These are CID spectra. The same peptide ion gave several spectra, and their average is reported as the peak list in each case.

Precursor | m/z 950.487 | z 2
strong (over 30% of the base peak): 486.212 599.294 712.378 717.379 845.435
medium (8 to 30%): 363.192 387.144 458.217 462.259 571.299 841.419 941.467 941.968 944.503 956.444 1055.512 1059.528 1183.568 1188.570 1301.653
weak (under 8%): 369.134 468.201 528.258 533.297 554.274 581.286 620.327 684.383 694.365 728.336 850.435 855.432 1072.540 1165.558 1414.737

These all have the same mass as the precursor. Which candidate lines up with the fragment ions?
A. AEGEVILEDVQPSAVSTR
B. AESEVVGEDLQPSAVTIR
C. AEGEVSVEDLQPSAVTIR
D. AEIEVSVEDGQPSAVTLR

A, sequence AEGEVILEDVQPSAVSTR. Matches among the b and y ions: 20 for A, 1 for B, 4 for C and 1 for D.

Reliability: 99%
Annotated peaks: 363.19 is y3; 462.26 is y4; 533.30 is y5; 620.33 is y6; 717.38 is y7; 845.44 is y8; 944.50 is y9; 1059.53 is y10; 1188.57 is y11; 1301.65 is y12; 1414.74 is y13; 850.44 is y16++; 387.14 is b4; 486.21 is b5; 599.29 is b6; 712.38 is b7; 841.42 is b8; 956.44 is b9; 1055.51 is b10; 1183.57 is b11; 369.13 is b4-H2O; 468.20 is b5-H2O; 581.29 is b6-H2O; 694.37 is b7-H2O; 1165.56 is b11-H2O; 458.22 is a5; 571.30 is a6; 684.38 is a7; 941.47 is precursor-H2O++; 941.97 is precursor-NH3++